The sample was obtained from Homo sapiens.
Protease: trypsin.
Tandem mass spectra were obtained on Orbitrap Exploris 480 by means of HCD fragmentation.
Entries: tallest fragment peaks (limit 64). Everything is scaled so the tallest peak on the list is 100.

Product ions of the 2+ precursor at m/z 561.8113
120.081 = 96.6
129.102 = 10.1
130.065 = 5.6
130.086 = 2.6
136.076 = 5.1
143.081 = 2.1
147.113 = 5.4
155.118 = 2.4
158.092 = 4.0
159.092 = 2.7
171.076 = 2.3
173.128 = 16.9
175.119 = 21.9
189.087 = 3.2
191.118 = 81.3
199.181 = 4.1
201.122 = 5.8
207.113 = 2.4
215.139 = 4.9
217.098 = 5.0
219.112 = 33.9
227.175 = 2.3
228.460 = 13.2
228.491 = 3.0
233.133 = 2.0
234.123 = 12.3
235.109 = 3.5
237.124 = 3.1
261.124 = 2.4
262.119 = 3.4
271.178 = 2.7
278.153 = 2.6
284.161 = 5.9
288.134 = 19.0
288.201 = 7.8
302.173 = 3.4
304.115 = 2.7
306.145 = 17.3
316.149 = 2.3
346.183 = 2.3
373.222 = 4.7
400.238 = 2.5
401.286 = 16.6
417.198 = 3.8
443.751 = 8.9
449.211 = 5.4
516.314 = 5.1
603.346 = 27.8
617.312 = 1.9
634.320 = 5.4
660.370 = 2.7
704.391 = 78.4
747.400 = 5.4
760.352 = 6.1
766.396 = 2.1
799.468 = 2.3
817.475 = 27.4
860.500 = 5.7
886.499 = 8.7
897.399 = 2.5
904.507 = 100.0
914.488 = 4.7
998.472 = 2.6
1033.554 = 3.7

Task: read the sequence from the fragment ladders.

Precursor at m/z 561.8113 and 2+, hence neutral mass 1121.608 Da.

y series (read from the C-terminus; start 19.018, water plus a proton):
y1 175.119: +156.101 = R
y2 288.201: +113.082 = L/I
y3 401.286: +113.085 = L/I
y4 516.314: +115.028 = D
y5 603.346: +87.032 = S
y6 704.391: +101.045 = T
y7 817.475: +113.084 = L/I
y8 904.507: +87.032 = S
Gap from the last y ion to MH+: 218.11 = possibly A + F (order not shown)

b series, read from the N-terminus, starting from a proton (1.007):
b2 219.112: +218.105 = possibly A + F (order not shown)
b3 306.145: +87.033 = S

What the steps support is <218.105>SLTSDLLR; they leave the rest open. Mass does not tell L from I, so L stands for either.

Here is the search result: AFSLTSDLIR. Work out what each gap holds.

The gap of 218.105 is AF, calculated 218.106.
Calculated mass 1121.608 Da; observed 1121.608 Da.

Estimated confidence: confident
Peak labels: y1 175.119, y2 288.201, y3 401.286, y4 516.314, y5 603.346, y5++ 302.173, y6 704.391, y7 817.475, y8 904.507, b2 219.112, b3 306.145, y1-NH3 158.092, y2-NH3 271.178, y7-H2O 799.468, y7-H2O++ 400.238, y8-H2O 886.499, y8-H2O++ 443.751, y9-H2O 1033.554, b3-H2O 288.134, a2 191.118, a3 278.153, internal-TS-H2O 171.076, internal-SL-CO 173.128, internal-TS 189.087, internal-LI-CO 199.181, internal-SL 201.122, internal-FS-CO 207.113, internal-LT 215.139, internal-FS-H2O 217.098, internal-LI 227.175, internal-FS 235.109, internal-TSD 304.115, internal-SDL 316.149, internal-LTSD 417.198, imm F 120.081